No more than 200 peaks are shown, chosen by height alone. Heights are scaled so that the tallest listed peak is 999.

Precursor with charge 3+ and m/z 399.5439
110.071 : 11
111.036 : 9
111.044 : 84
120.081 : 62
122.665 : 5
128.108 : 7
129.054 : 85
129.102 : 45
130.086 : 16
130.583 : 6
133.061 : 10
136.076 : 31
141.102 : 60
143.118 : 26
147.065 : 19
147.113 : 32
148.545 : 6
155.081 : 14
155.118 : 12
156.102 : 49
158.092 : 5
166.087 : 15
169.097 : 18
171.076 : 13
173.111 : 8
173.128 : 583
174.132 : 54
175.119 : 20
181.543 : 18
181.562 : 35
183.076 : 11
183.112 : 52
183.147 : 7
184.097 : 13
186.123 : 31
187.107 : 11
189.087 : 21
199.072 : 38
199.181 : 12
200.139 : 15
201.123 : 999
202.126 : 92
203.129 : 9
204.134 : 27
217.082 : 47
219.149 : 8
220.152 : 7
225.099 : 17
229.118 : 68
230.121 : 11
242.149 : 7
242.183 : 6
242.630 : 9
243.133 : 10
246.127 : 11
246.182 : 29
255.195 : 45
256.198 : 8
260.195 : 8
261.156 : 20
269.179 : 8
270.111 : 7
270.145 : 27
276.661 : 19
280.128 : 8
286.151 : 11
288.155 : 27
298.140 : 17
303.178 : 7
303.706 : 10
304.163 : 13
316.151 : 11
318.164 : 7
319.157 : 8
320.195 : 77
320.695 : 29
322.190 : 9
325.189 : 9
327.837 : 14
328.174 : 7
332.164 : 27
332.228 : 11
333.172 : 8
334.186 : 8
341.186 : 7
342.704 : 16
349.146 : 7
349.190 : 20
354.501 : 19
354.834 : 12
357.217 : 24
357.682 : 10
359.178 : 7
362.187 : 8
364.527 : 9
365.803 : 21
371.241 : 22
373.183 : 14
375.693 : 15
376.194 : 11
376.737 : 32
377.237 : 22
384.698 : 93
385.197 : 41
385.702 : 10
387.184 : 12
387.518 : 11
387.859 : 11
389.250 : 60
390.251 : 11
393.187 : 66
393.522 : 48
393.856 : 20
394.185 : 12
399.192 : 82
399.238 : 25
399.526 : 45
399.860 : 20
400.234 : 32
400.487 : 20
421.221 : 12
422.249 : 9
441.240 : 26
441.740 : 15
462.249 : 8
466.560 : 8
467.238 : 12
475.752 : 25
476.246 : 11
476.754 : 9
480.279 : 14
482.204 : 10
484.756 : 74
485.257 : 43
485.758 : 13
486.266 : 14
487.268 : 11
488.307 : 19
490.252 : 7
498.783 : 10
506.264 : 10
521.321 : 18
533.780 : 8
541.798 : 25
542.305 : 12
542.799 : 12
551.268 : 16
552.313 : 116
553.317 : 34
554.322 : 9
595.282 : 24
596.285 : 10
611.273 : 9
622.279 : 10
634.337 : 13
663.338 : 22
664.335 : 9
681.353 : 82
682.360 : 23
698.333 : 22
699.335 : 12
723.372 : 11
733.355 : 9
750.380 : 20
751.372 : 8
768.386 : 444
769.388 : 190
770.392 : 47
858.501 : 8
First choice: DISLSEYK[Carbamidomethyl]GK - fair, 75% or anything else - speculative, 25%
Labelled peaks: {"147.113": "y1", "204.134": "y2", "389.250": "y3", "552.313": "y4", "276.661": "y4++", "681.353": "y5", "768.386": "y6", "384.698": "y6++", "441.240": "y7++", "484.756": "y8++", "229.118": "b2", "316.151": "b3", "129.102": "y1-H2O", "130.086": "y1-NH3", "186.123": "y2-H2O", "187.107": "y2-NH3", "371.241": "y3-H2O", "750.380": "y6-H2O", "375.693": "y6-H2O++", "475.752": "y8-H2O++", "476.246": "y8-NH3++", "298.140": "b3-H2O", "201.123": "a2", "288.155": "a3", "189.087": "int SE-CO", "199.072": "int SE-H2O", "217.082": "int SE", "136.076": "imm(Y)", "202.126": "a2 iso1", "203.129": "a2 iso2", "230.121": "b2 iso1", "376.194": "y6-H2O++ iso1", "385.197": "y6++ iso1", "385.702": "y6++ iso2", "390.251": "y3 iso1", "441.740": "y7++ iso1", "485.257": "y8++ iso1", "485.758": "y8++ iso2", "553.317": "y4 iso1", "554.322": "y4 iso2", "682.360": "y5 iso1", "769.388": "y6 iso1", "770.392": "y6 iso2"}

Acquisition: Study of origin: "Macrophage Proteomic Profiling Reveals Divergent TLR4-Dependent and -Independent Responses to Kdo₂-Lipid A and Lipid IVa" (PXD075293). The sample material stems from Mus musculus. The sample: strain: immortalized bone-marrow-derived macrophages (iBMDM); material: cells; genotype: wild type; treatment: Pam3CSK4 priming then transfected Kdo2-lipid A (double stimulation); time: 6 h priming then 24 h transfection. Cleavage enzyme: trypsin. Mass spectrometer LTQ Orbitrap Elite, fragmentation HCD.